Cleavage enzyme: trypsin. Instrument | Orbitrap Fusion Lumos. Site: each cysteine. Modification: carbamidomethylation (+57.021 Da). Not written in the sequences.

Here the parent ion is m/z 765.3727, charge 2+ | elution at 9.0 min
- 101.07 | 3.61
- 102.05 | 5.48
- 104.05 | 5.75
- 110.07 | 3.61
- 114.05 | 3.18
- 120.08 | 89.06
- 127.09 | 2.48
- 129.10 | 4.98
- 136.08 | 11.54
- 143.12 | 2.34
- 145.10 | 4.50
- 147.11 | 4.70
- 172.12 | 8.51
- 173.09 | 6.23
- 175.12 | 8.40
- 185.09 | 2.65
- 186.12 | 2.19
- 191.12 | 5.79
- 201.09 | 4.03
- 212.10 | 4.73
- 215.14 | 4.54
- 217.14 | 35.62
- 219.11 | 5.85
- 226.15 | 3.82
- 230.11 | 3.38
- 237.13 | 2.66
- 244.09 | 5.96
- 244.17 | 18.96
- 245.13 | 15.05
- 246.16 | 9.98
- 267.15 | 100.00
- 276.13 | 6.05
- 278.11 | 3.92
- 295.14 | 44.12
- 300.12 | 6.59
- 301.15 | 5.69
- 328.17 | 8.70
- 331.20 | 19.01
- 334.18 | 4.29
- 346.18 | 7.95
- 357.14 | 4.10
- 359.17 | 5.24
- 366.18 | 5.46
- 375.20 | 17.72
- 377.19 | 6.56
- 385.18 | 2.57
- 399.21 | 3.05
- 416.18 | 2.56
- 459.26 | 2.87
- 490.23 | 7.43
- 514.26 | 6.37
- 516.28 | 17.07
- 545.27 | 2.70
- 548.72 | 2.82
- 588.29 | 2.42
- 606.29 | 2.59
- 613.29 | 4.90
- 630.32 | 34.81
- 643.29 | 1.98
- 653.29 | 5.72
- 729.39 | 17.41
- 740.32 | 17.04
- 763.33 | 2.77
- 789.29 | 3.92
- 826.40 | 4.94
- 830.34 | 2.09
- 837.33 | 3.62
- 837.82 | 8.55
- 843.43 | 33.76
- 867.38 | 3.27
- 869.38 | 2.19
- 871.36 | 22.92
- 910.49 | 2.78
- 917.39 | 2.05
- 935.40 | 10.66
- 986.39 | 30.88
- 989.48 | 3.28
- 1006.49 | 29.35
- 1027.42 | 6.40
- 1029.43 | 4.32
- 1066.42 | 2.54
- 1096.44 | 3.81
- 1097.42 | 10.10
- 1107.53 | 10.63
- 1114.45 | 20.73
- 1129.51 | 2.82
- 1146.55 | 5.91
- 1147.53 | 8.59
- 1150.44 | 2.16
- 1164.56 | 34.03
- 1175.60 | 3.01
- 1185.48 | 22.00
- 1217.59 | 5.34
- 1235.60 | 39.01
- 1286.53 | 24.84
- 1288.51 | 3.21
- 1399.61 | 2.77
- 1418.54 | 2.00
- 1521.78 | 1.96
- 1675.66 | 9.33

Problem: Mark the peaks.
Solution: 147.11 is y1 +K, 244.17 is y2 +P, 331.20 is y3 +S, 459.26 is y4 +Q, 516.28 is y5 +G, 630.32 is y6 +N, 729.39 is y7 +V, 843.43 is y8 +N, 1006.49 is y9 +Y, 1107.53 is y10 +T, 1164.56 is y11 +G, 1235.60 is y12 +A, 295.14 is b2 +FF, 366.18 is b3 +A, 129.10 is y1-H2O, 226.15 is y2-H2O, 613.29 is y6-NH3, 826.40 is y8-NH3, 545.27 is y10-H2O(2+), 1146.55 is y11-H2O, 1147.53 is y11-NH3, 1217.59 is y12-H2O, 267.15 is a2, 185.09 is int(SP), 191.12 is int(FA-CO), 212.10 is int(AGT-H2O), 219.11 is int(FA), 230.11 is int(AGT), 276.13 is int(FAG), 278.11 is int(YN), 385.18 is int(NVNG), 101.07 is imm. Q, 120.08 is imm. F, 136.08 is imm. Y

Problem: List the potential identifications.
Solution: FFAGTYNVNGQSPK - secure

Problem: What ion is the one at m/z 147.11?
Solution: At m/z 147.11 the ion is y1, which denotes the last residue (K), charge 1+.

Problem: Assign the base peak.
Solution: m/z 267.15 is labelled a2, which refers to the first 2 residues (FF), charge 1+, minus CO.

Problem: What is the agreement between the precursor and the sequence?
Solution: Error -0.1 ppm vs. calculated m/z 765.3728.